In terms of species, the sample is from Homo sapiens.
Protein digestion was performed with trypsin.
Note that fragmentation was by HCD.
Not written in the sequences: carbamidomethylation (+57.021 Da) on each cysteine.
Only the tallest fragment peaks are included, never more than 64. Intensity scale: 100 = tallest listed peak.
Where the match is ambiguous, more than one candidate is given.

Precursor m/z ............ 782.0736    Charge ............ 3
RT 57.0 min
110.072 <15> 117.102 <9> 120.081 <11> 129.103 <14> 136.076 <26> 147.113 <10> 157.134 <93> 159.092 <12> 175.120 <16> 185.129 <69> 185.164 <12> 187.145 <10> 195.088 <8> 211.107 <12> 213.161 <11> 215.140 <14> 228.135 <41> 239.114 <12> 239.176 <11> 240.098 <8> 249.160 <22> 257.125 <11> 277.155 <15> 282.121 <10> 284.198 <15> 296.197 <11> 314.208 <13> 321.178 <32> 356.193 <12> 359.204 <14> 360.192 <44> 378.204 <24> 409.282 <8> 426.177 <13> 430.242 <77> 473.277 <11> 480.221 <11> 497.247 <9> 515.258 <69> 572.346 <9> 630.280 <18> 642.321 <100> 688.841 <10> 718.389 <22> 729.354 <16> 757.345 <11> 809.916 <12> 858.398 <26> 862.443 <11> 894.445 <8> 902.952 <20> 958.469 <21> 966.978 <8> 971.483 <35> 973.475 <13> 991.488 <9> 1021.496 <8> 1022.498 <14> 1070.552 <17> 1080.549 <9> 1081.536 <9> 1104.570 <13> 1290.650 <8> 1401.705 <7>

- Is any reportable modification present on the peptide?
  No.

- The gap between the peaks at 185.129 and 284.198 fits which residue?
  The interval measures 99.069 and matches valine (V), residue mass 99.068.

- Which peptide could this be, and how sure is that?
  AIVQQWLEYRVTQVDGHSSK (confidence 0.99)

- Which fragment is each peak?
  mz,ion
157.134,a2
515.258,y5
185.129,b2
321.178,y3
136.076,immonium Y
958.469,y9
902.952,y15(2+)
630.280,y6
729.354,y7
110.072,immonium H
284.198,b3
1022.498,y17-NH3(2+)
129.103,y1-H2O
159.092,immonium W
356.193,int. VQQ
809.916,y14(2+)
282.121,int. GHS
147.113,y1
1080.549,y18(2+)
497.247,y5-H2O
894.445,y15-NH3(2+)
966.978,y16(2+)